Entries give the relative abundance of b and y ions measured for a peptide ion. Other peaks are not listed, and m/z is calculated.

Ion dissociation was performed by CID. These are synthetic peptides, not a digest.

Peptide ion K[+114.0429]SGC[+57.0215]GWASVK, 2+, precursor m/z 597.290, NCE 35
• [246.181, 6%] y2
• [330.177, 17%] b2
• [333.213, 18%] y3
• [387.199, 4%] b3
• [404.250, 25%] y4
• [474.703, 2%] b8^2
• [524.237, 2%] b9^2
• [547.229, 10%] b4
• [590.330, 6%] y5
• [647.351, 22%] y6
• [790.330, 16%] b6
• [807.382, 13%] y7
• [861.367, 16%] b7
• [864.403, 100%] y8
• [948.399, 9%] b8
• [951.435, 26%] y9
• [1047.468, 18%] b9

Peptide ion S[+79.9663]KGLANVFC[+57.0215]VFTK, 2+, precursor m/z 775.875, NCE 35
• [248.160, 9%] y2
• [296.101, 3%] b2
• [326.147, 5%] b6^2
• [375.681, 1%] b7^2
• [395.229, 26%] y3
• [401.202, 1%] y6^2
• [449.215, 2%] b8^2
• [450.736, 3%] y7^2
• [466.206, 4%] b4
• [494.297, 14%] y4
• [507.758, 2%] y8^2
• [529.230, 3%] b9^2
• [537.243, 5%] b5
• [543.276, 2%] y9^2
• [599.818, 5%] y10^2
• [628.329, 7%] y11^2
• [651.286, 2%] b6
• [652.299, 43%] b11^2
• [654.328, 39%] y5
• [692.376, 20%] y12^2
• [702.823, 4%] b12^2
• [750.355, 15%] b7
• [801.396, 68%] y6
• [897.423, 4%] b8
• [900.465, 30%] y7
• [1014.508, 42%] y8
• [1057.454, 6%] b9
• [1085.545, 59%] y9
• [1156.522, 11%] b10
• [1198.629, 81%] y10
• [1255.650, 100%] y11
• [1303.590, 8%] b11
• [1404.638, 4%] b12

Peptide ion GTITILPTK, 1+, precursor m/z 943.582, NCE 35
• [345.213, 100%] y3
• [373.208, 6%] b4
• [458.297, 68%] y4
• [486.292, 24%] b5
• [571.381, 24%] y5
• [599.376, 14%] b6
• [672.429, 19%] y6
• [696.429, 2%] b7
• [785.513, 7%] y7
• [797.477, 3%] b8

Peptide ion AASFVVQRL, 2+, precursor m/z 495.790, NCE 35
• [230.114, 8%] b3
• [288.203, 11%] y2
• [307.703, 3%] y5^2
• [377.182, 27%] b4
• [381.237, 8%] y6^2
• [416.262, 38%] y3
• [424.753, 34%] y7^2
• [430.243, 30%] b8^2
• [460.272, 14%] y8^2
• [476.250, 71%] b5
• [515.330, 83%] y4
• [575.319, 16%] b6
• [614.398, 100%] y5
• [703.377, 9%] b7
• [761.467, 9%] y6
• [848.499, 8%] y7
• [859.478, 2%] b8
• [919.536, 1%] y8

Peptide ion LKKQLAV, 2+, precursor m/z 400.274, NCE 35
• [118.086, 4%] y1
• [189.123, 12%] y2
• [242.186, 19%] b2
• [302.207, 2%] y3
• [306.216, 4%] b5^2
• [341.734, 100%] b6^2
• [343.732, 34%] y6^2
• [370.281, 6%] b3
• [430.266, 4%] y4
• [498.340, 8%] b4
• [558.361, 85%] y5
• [611.424, 20%] b5
• [682.461, 21%] b6
• [686.456, 11%] y6

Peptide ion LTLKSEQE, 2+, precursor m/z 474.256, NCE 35
• [148.060, 16%] y1
• [215.139, 42%] b2
• [276.119, 9%] y2
• [310.648, 14%] y5^2
• [328.223, 2%] b3
• [336.700, 2%] b6^2
• [367.190, 5%] y6^2
• [400.729, 20%] b7^2
• [405.162, 2%] y3
• [417.714, 4%] y7^2
• [456.318, 29%] b4
• [492.194, 7%] y4
• [543.350, 3%] b5
• [620.289, 24%] y5
• [672.393, 16%] b6
• [733.373, 100%] y6
• [800.451, 51%] b7
• [834.420, 9%] y7

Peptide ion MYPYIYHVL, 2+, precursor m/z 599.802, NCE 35
• [295.111, 22%] b2
• [368.229, 2%] y3
• [452.750, 100%] y7^2
• [531.293, 5%] y4
• [534.255, 11%] b8^2
• [555.227, 2%] b4
• [644.377, 3%] y5
• [668.311, 4%] b5
• [807.440, 3%] y6
• [831.375, 1%] b6
• [904.493, 70%] y7
• [968.433, 1%] b7
• [1067.556, 1%] y8

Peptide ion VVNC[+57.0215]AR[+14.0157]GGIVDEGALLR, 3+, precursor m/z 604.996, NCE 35
• [199.144, 4%] b2
• [288.203, 3%] y2
• [313.187, 1%] b3
• [357.689, 1%] b6^2
• [401.287, 6%] y3
• [414.711, 1%] b8^2
• [436.745, 8%] y8^2
• [471.253, 20%] b9^2
• [472.324, 8%] y4
• [473.218, 2%] b4
• [520.787, 13%] b10^2
• [521.798, 5%] y10^2
• [529.346, 18%] y5
• [544.255, 2%] b5
• [578.301, 12%] b11^2
• [635.367, 3%] y12^2
• [642.822, 13%] b12^2
• [658.388, 10%] y6
• [670.886, 10%] y13^2
• [706.851, 6%] b14^2
• [714.372, 2%] b6
• [750.901, 10%] y14^2
• [763.393, 5%] b15^2
• [773.415, 26%] y7
• [807.923, 100%] y15^2
• [819.935, 4%] b16^2
• [828.414, 2%] b8
• [857.457, 5%] y16^2
• [872.484, 15%] y8
• [941.499, 10%] b9
• [1040.567, 2%] b10

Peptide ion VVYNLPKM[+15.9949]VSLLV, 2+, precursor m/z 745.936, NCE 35
• [231.170, 3%] y2
• [362.207, 2%] b3
• [431.286, 1%] y4
• [476.250, 2%] b4
• [530.355, 2%] y5
• [565.336, 8%] y10^2
• [574.313, 10%] b10^2
• [589.334, 14%] b5
• [630.855, 47%] b11^2
• [646.868, 4%] y11^2
• [686.387, 5%] b6
• [687.397, 100%] b12^2
• [696.402, 7%] y12^2
• [902.538, 12%] y8
• [1015.622, 1%] y9
• [1060.586, 6%] b9
• [1129.665, 2%] y10
• [1147.618, 4%] b10
• [1260.702, 17%] b11

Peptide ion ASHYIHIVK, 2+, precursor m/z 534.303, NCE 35
• [246.181, 8%] y2
• [296.135, 8%] b3
• [355.174, 4%] b6^2
• [359.265, 5%] y3
• [411.716, 13%] b7^2
• [455.269, 100%] y7^2
• [459.199, 9%] b4
• [461.251, 14%] b8^2
• [496.324, 14%] y4
• [498.785, 18%] y8^2
• [572.283, 6%] b5
• [609.408, 16%] y5
• [709.342, 8%] b6
• [772.472, 29%] y6
• [822.426, 11%] b7
• [909.531, 3%] y7
• [921.494, 19%] b8

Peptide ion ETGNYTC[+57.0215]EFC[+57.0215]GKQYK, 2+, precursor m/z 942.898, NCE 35
• [310.176, 12%] y2
• [402.162, 4%] b4
• [438.235, 13%] y3
• [530.250, 1%] y8^2
• [565.225, 6%] b5
• [566.330, 15%] y4
• [610.265, 3%] y9^2
• [623.351, 28%] y5
• [660.789, 19%] y10^2
• [666.273, 7%] b6
• [724.284, 1%] b12^2
• [742.321, 31%] y11^2
• [783.382, 45%] y6
• [788.314, 4%] b13^2
• [799.342, 28%] y12^2
• [826.304, 6%] b7
• [827.853, 100%] y13^2
• [869.845, 16%] b14^2
• [878.377, 88%] y14^2
• [930.450, 46%] y7
• [955.346, 3%] b8
• [1059.493, 28%] y8
• [1102.415, 4%] b9
• [1219.523, 63%] y9
• [1262.445, 4%] b10
• [1319.467, 4%] b11
• [1320.571, 91%] y10
• [1447.562, 12%] b12
• [1483.634, 15%] y11
• [1575.620, 10%] b13
• [1654.699, 3%] y13
• [1738.684, 6%] b14

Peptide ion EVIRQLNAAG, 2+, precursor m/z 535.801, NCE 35
• [218.114, 3%] y3
• [229.118, 2%] b2
• [332.156, 5%] y4
• [427.248, 3%] b7^2
• [445.241, 4%] y5
• [462.767, 56%] b8^2
• [498.303, 100%] b4
• [573.299, 4%] y6
• [626.362, 2%] b5
• [729.400, 5%] y7
• [739.446, 14%] b6
• [842.484, 4%] y8
• [853.489, 10%] b7
• [924.526, 11%] b8

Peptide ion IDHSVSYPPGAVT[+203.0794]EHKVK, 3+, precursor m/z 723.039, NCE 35
• [227.108, 1%] b4^2
• [246.181, 3%] y2
• [256.171, 2%] y4^2
• [276.642, 1%] b5^2
• [366.177, 13%] b3
• [374.276, 6%] y3
• [401.690, 1%] b7^2
• [450.217, 8%] b8^2
• [453.209, 12%] b4
• [472.756, 2%] y6^2
• [498.743, 9%] b9^2
• [511.335, 7%] y4
• [522.290, 4%] y7^2
• [527.254, 3%] b10^2
• [552.278, 28%] b5
• [557.809, 2%] y8^2
• [562.772, 4%] b11^2
• [586.320, 3%] y9^2
• [612.306, 9%] b12^2
• [634.846, 10%] y10^2
• [639.310, 16%] b6
• [640.378, 8%] y5
• [683.372, 100%] y11^2
• [764.904, 25%] y12^2
• [802.373, 33%] b7
• [808.420, 67%] y13^2
• [857.954, 45%] y14^2
• [897.421, 8%] b15^2
• [899.426, 12%] b8
• [901.470, 44%] y15^2
• [944.505, 10%] y6
• [961.468, 13%] b16^2
• [970.000, 11%] y16^2
• [996.479, 4%] b9
• [1011.002, 20%] b17^2
• [1027.513, 2%] y17^2
• [1043.573, 3%] y7
• [1053.500, 3%] b10
• [1114.610, 1%] y8
• [1124.537, 2%] b11
• [1171.632, 3%] y9
• [1223.605, 4%] b12
• [1268.684, 3%] y10